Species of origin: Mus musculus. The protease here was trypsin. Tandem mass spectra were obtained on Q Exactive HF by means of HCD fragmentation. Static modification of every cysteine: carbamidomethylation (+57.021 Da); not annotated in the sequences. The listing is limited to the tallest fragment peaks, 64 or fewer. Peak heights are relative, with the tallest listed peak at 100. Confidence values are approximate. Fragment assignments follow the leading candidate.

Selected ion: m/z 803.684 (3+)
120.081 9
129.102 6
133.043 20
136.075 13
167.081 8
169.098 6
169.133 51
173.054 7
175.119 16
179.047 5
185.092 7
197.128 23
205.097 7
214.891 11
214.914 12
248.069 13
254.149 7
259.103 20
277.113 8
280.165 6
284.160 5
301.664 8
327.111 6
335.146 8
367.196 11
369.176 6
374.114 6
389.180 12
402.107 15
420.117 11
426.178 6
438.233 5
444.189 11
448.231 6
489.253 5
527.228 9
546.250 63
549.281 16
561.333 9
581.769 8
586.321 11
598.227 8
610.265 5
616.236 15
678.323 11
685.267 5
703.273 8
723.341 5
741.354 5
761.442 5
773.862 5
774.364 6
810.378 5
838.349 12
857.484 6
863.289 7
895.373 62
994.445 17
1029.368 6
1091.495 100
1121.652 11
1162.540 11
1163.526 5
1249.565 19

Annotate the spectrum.
175.119 [y(1)+], 335.146 [y(2)+], 448.231 [y(3)+], 549.281 [y(4)+], 678.323 [y(5)+], 838.349 [y(6)+], 895.373 [y(7)+], 994.445 [y(8)+], 1091.495 [y(9)+], 546.250 [y(9)++], 1162.540 [y(10)+], 581.769 [y(10)++], 1249.565 [y(11)+], 773.862 [y(14)++], 173.054 [b(2)+], 420.117 [b(4)+], 616.236 [b(6)+], 703.273 [b(7)+], 863.289 [b(8)+], 402.107 [b(4)-H2O+], 598.227 [b(6)-H2O+], 685.267 [b(7)-H2O+], 1029.368 [b(10)-H2O+], 167.081 [int(PS-H2O)], 169.098 [int(AP)], 169.133 [int(PV-CO)], 185.092 [int(PS)], 197.128 [int(PV)], 248.069 [int(SC)], 254.149 [int(PVG)], 284.160 [int(PVS)], 444.189 [int(SCPV)], 133.043 [imm(C(cam))], 774.364 [y(14)++ 13C]

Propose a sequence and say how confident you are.
GDSCPVSCPSLSAPVGCETICR [0.99]

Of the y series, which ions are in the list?
y1, y2, y3, y4, y5, y6, y7, y8, y9, y10, y11 and y14.